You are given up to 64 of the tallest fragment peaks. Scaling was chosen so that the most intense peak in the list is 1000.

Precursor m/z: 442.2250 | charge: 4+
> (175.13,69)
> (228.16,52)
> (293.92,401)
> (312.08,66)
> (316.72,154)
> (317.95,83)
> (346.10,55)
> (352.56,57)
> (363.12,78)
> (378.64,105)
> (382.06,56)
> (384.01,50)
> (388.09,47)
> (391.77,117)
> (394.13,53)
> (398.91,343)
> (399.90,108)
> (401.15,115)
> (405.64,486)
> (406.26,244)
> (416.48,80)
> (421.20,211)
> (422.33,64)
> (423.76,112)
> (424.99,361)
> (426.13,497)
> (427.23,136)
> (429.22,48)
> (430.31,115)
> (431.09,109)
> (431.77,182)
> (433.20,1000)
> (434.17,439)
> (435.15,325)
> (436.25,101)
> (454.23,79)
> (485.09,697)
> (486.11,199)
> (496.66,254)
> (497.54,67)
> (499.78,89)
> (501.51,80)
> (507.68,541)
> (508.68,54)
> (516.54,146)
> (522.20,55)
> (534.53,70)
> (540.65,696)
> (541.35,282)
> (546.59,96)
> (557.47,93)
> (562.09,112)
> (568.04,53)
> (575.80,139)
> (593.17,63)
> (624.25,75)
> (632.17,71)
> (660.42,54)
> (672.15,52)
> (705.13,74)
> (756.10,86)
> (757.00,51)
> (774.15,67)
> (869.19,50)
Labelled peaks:
m/z 175.13: y1
m/z 312.08: y2
m/z 424.99: y3
m/z 562.09: y4
m/z 391.77: y6++
m/z 496.66: y8++
m/z 575.80: y10++
m/z 228.16: b3
m/z 388.09: b4
Leading candidate: GAVC(cam)LDGTLPGYHLHR (firm, 98%)
PTMs: carbamidomethylation on C4
Calculated monoisotopic mass: 1764.8730 Da
Mass error: -1.2 ppm
Explained intensity: 11%
Bond coverage: 9 of 15
Residues the ladder does not order: G1-V3, L5-D6, G7-T8, L9-P10, G11-Y12

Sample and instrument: Peptides were produced with trypsin as the protease. MS2 fragmentation method: CID. Expect fragment mass errors of up to 0.5 m/z.